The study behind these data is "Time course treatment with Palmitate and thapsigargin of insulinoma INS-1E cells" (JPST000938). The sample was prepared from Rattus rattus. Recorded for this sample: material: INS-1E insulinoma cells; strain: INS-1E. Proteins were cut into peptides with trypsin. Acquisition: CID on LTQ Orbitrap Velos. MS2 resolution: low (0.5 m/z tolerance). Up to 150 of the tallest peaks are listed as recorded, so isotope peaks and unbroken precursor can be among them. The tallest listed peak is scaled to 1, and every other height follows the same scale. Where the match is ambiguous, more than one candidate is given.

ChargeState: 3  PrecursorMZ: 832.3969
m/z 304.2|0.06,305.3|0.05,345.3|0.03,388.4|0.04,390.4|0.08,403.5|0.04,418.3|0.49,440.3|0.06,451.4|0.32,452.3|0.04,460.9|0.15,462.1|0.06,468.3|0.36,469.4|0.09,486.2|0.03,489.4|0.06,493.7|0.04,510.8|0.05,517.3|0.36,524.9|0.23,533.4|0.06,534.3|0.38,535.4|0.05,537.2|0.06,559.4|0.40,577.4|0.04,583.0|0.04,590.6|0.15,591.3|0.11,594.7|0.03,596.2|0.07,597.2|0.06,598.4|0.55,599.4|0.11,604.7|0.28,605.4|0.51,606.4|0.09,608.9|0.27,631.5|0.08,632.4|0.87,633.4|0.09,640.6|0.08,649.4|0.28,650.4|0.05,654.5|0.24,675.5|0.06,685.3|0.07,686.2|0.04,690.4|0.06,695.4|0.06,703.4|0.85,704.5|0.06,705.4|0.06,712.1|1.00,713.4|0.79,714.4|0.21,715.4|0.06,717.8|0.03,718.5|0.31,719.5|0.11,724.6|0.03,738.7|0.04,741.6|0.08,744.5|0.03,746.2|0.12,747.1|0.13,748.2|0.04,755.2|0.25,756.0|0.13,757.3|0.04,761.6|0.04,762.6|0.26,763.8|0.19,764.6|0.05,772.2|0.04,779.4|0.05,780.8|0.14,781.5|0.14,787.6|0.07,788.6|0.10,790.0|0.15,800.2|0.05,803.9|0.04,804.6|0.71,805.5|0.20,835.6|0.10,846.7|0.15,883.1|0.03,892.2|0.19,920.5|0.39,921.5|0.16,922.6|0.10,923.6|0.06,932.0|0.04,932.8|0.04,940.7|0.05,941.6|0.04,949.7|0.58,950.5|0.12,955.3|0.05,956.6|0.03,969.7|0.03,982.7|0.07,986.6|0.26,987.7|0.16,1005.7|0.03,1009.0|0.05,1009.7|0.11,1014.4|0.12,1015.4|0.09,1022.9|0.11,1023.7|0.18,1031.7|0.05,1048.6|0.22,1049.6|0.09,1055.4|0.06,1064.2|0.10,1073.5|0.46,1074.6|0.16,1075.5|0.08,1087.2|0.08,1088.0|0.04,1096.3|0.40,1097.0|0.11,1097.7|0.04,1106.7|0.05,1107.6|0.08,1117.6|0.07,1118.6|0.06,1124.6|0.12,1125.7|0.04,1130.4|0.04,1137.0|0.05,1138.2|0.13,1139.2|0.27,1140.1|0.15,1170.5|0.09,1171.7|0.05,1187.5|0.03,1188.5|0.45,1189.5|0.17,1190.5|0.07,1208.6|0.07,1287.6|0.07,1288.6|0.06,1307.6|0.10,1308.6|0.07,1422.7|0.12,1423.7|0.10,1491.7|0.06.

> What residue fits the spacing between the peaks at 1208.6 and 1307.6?
The two peaks differ by 99.0; this matches valine (V), residue mass 99.1.

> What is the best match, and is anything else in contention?
[+304.2054]-YHLSDQC[+57.0215]VDSC[+57.0215]LDM[+15.9949]K[+304.2054] [99%]

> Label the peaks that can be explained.
440.3 -> a1, 451.4 -> y1, 452.3 -> y1 iso1, 460.9 -> b5^2, 468.3 -> b1, 469.4 -> b1 iso1, 524.9 -> b6^2, 577.4 -> a2, 598.4 -> y2, 599.4 -> y2 iso1, 604.7 -> b7^2, 605.4 -> b2, 606.4 -> b2 iso1, 654.5 -> b8^2, 690.4 -> a3, 695.4 -> y3-H2O, 712.1 -> b9^2, 713.4 -> y3, 714.4 -> y3 iso1, 718.5 -> b3, 719.5 -> b3 iso1, 788.6 -> y10^2, 835.6 -> b11^2, 892.2 -> b12^2, 920.5 -> b5, 921.5 -> b5 iso1, 949.7 -> b13^2, 986.6 -> y5, 987.7 -> y5 iso1, 1022.9 -> b14^2, 1048.6 -> b6, 1049.6 -> b6 iso1, 1073.5 -> y6, 1074.6 -> y6 iso1, 1170.5 -> y7-H2O, 1171.7 -> y7-H2O iso1, 1188.5 -> y7, 1189.5 -> y7 iso1, 1208.6 -> b7, 1287.6 -> y8, 1288.6 -> y8 iso1, 1307.6 -> b8, 1308.6 -> b8 iso1, 1422.7 -> b9, 1423.7 -> b9 iso1, 1491.7 -> b10-H2O

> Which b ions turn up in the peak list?
b1, b2, b3, b5, b6, b7, b8, b9, b11, b12, b13 and b14.

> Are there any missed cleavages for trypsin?
No.

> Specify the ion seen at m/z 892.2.
mz=892.2; ion=b12^2; description=the first 12 residues (YHLSDQCVDSCL), charge 2+